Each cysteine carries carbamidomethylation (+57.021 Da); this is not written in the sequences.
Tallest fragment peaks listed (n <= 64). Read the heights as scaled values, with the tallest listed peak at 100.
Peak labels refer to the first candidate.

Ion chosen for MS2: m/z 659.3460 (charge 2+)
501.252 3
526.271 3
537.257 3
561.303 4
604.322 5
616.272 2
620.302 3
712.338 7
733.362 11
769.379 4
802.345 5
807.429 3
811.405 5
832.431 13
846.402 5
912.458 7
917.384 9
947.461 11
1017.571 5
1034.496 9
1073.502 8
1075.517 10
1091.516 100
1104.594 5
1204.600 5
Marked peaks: 604.322 is y4; 733.362 is y5 +E; 832.431 is y6 +V; 947.461 is y7 +D; 1034.496 is y8 +S; 1091.516 is y9 +G; 1204.600 is y10 +I; 1073.502 is y9-18; 537.257 is y9-18^2+
Rank 1: LIGSDVEH[+15.9949]YIR (medium)
Neutral mass: 1316.677 Da

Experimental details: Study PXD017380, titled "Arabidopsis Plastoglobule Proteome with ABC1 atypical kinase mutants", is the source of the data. The sample under study is from Arabidopsis thaliana. The sample: strain: Col-0; time: 2.5 weeks growth; medium: soil, 16 hour photoperiod. Digestion was done with trypsin. For these measurements the instrument was Q Exactive.